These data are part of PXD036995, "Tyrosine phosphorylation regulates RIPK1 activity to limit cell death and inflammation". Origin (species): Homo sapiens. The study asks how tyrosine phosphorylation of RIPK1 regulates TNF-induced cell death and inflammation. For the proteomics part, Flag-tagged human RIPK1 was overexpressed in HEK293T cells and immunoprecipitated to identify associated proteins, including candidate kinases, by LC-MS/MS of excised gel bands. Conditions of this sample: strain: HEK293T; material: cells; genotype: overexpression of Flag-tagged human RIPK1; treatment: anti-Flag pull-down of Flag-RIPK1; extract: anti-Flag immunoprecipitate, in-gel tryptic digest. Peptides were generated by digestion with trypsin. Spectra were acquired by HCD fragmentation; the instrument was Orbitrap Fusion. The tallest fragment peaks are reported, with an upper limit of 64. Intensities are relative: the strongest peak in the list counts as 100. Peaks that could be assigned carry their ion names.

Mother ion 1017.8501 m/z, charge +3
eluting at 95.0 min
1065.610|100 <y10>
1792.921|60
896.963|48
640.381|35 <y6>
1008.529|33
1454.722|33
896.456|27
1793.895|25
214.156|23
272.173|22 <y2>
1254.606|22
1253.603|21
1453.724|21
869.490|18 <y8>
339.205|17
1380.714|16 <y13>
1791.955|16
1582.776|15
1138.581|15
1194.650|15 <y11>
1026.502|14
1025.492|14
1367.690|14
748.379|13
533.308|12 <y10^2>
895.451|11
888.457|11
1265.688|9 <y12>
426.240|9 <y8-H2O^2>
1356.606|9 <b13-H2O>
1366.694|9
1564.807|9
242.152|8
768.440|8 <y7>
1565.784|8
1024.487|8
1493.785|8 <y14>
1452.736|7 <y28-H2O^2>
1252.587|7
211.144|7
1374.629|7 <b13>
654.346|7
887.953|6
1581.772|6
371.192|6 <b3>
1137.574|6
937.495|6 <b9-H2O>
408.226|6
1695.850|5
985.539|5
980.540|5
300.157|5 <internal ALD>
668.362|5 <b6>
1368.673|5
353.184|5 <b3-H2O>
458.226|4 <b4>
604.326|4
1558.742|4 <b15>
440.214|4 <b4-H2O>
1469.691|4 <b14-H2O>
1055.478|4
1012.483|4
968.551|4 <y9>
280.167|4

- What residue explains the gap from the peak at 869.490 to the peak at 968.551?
  Gap of 99.061 observed, consistent with residue mass 99.068 for valine (V).

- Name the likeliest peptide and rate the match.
  EIQSPLSSIC(+57.02)DGSIALDAEPVTQPASLPR (99%)
Likely interfering peptide: QIPLQSLDLEFGSGFQPR (2+), giving b2 242.152, b3 339.205, y7 748.379, y9 1024.487, y10 1137.574